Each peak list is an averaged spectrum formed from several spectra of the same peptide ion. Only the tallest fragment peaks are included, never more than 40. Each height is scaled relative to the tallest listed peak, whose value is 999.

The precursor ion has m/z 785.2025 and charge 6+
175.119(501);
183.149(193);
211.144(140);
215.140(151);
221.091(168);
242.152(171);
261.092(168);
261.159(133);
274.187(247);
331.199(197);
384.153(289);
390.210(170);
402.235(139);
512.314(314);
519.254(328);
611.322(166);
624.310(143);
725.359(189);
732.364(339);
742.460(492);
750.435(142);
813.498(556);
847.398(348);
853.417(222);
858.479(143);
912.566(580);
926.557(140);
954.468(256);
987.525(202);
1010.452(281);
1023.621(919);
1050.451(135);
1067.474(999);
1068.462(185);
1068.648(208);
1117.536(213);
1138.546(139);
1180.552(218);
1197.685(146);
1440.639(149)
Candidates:
* WDN(deam)DN(deam)GTKWWTVGIRPMYKWTPIMSTVMEIGYDNVESQR [60%]
Fragment annotation: 175.119: y1, 390.210: y3, 519.254: y4, 732.364: y6, 847.398: y7, 1010.452: y8, 1067.474: y9, 1180.552: y10, 1440.639: y12, 1050.451: y9-NH3, 1068.462: y9 M+1

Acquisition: Species of origin: Escherichia coli. The peptide ions were fragmented by HCD.